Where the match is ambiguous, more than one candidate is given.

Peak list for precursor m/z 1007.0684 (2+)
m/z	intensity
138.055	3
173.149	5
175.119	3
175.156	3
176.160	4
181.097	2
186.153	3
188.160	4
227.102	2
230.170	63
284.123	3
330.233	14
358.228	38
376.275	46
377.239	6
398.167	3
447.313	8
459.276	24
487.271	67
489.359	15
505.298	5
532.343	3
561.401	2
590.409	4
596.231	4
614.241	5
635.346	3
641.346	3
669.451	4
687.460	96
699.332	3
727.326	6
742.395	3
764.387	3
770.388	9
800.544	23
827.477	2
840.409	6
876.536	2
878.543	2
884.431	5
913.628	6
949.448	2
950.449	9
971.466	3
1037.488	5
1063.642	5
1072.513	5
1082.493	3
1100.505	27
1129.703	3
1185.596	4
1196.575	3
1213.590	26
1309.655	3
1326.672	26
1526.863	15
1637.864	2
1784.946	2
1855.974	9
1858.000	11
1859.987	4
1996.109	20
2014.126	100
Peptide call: [TMT6plex]-QEPGENSEILPTLK[TMT6plex]
Estimated confidence: 99%
Modified residues: a TMT 6/10/11-plex tag on the N-terminus and a TMT 6/10/11-plex tag on K14
Explained intensity: 69%
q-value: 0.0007
From protein: Glutathione peroxidase 3 (GPX3, P22352)
Taxon: Homo sapiens
Annotated peaks: 227.102 = int. EP | 230.170 = tag ion | 284.123 = int. EPG | 330.233 = a1 | 358.228 = b1 | 376.275 = y1 | 398.167 = int. PGEN | 459.276 = a2 | 487.271 = b2 | 489.359 = y2 | 590.409 = y3 | 614.241 = int. PGENSE | 641.346 = b4 | 669.451 = y4-18 | 687.460 = y4 | 742.395 = a5 | 770.388 = b5 | 800.544 = y5 | 884.431 = b6 | 913.628 = y6 | 971.466 = b7 | 1072.513 = a8 | 1082.493 = b8-18 | 1100.505 = b8 | 1129.703 = y8 | 1185.596 = a9 | 1213.590 = b9 | 1309.655 = b10-17 | 1326.672 = b10 | 1526.863 = y12 | 1637.864 = b13

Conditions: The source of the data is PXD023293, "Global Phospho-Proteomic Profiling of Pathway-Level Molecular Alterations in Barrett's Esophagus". The sample comes from Homo sapiens. The peptides result from digestion with trypsin. The instrument used was Q Exactive HF-X. Fragment m/z values are singly charged equivalents where a charge could be assigned, and as recorded otherwise.